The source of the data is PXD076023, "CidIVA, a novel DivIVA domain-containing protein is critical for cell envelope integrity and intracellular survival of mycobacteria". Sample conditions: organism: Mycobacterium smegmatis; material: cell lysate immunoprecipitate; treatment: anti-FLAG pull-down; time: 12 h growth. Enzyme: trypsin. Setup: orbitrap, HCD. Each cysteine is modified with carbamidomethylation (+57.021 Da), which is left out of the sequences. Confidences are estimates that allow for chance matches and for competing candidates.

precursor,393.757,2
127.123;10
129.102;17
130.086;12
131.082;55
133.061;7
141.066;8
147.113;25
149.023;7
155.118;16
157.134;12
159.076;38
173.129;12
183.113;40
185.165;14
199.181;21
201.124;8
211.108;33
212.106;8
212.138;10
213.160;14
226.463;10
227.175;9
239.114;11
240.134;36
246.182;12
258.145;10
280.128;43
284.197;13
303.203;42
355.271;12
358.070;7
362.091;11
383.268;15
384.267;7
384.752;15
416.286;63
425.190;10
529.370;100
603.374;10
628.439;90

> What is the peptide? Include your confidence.
#1 GTVLLGVK [99%]

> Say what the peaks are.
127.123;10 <unknown>
129.102;17 <y1-H2O>
130.086;12 <y1-NH3>
131.082;55 <a2>
133.061;7 <unknown>
141.066;8 <b2-H2O>
147.113;25 <y1>
149.023;7 <unknown>
155.118;16 <unknown>
157.134;12 <unknown>
159.076;38 <b2>
173.129;12 <internal TV-CO>
183.113;40 <internal TV-H2O>
185.165;14 <internal VL-CO>
199.181;21 <internal LL-CO>
201.124;8 <internal TV>
211.108;33 <unknown>
212.106;8 <unknown>
212.138;10 <unknown>
213.160;14 <internal VL>
226.463;10 <unknown>
227.175;9 <internal LL>
239.114;11 <unknown>
240.134;36 <b3-H2O>
246.182;12 <y2>
258.145;10 <b3>
280.128;43 <unknown>
284.197;13 <internal LLG>
303.203;42 <y3>
355.271;12 <unknown>
358.070;7 <unknown>
362.091;11 <unknown>
383.268;15 <internal VLLG>
384.267;7 <unknown>
384.752;15 <p-H2O++>
416.286;63 <y4>
425.190;10 <unknown>
529.370;100 <y5>
603.374;10 <unknown>
628.439;90 <y6>

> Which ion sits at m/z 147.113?
m/z 147.113, ion y1, the last residue (K), charge 1+.

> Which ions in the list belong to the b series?
b2 and b3.